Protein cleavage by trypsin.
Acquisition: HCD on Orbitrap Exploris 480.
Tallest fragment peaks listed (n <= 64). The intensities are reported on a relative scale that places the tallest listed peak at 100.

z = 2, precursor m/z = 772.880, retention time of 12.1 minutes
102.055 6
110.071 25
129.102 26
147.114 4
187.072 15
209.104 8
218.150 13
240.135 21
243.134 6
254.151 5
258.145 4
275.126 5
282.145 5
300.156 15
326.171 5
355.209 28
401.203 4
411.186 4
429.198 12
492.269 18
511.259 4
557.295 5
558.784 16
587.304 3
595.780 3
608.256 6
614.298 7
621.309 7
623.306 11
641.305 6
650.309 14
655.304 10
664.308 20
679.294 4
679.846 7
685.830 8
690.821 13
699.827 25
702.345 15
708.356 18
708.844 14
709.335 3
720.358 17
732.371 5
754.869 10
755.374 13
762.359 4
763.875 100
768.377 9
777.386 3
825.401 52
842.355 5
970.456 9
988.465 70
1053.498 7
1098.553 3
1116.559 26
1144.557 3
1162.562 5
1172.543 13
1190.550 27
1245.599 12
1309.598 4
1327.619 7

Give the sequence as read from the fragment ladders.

The precursor ion (m/z 772.880, charge 2+) has a neutral mass of 1543.745 Da.

y series read C-terminus first; origin at water plus a proton (19.018):
y1 147.114: +128.096 = K
y2 218.150: +71.036 = A
y3 355.209: +137.059 = H
y4 492.269: +137.060 = H
y5 621.309: +129.040 = E
y6 768.377: +147.068 = F
y7 825.401: +57.024 = G
y8 988.465: +163.064 = Y
y9 1116.559: +128.094 = K
y10 1245.599: +129.040 = E
Spacing between the final y ion and MH+: 299.15 = maybe L/I + W; order not shown

Series: b; read from: N-terminus; start: a proton (1.007):
b? 187.072: +186.065 = maybe W, or A + D, or E + G; order not shown
b? 300.156: +113.084 = L/I
b? 429.198: +129.042 = E
b? 557.295: +128.097 = K
b? 720.358: +163.063 = Y
b? 777.386: +57.028 = G
b? 1053.498: +276.112 = maybe E + F; order not shown
b? 1190.550: +137.052 = H
b? 1327.619: +137.069 = H
Mass difference, last b ion to MH+ minus H2O: 199.12 = maybe A + K; order not shown

Putting the steps together: <gap 186.065>LEKYGFEHHAK. This is not a full sequence. L stands for leucine or isoleucine, which have the same mass.

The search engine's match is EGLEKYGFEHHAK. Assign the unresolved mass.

186.065 = EG (calculated 186.064)
Whole peptide: calculated 1543.742 Da, measured 1543.745.

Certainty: confident
Ion assignments: 147.11 (y1); 218.15 (y2); 355.21 (y3); 492.27 (y4); 621.31 (y5); 768.38 (y6); 825.40 (y7); 988.47 (y8); 1116.56 (y9); 558.78 (y9^2+); 1245.60 (y10); 623.31 (y10^2+); 679.85 (y11^2+); 708.36 (y12^2+); 187.07 (b2); 300.16 (b3); 429.20 (b4); 557.30 (b5); 720.36 (b6); 777.39 (b7); 1053.50 (b9); 1190.55 (b10); 595.78 (b10^2+); 1327.62 (b11); 664.31 (b11^2+); 699.83 (b12^2+); 129.10 (y1-H2O); 970.46 (y8-H2O); 1098.55 (y9-H2O); 614.30 (y10-H2O^2+); 282.15 (b3-H2O); 411.19 (b4-H2O); 702.35 (b6-H2O); 1172.54 (b10-H2O); 1309.60 (b11-H2O); 655.30 (b11-H2O^2+); 690.82 (b12-H2O^2+); 102.06 (a1); 401.20 (a4); 1162.56 (a10); 763.88 (precursor-H2O^2+); 209.10 (int(HA)); 240.14 (int(EK-H2O)); 243.13 (int(LE)); 258.15 (int(EK)); 275.13 (int(HH)); 110.07 (imm(H))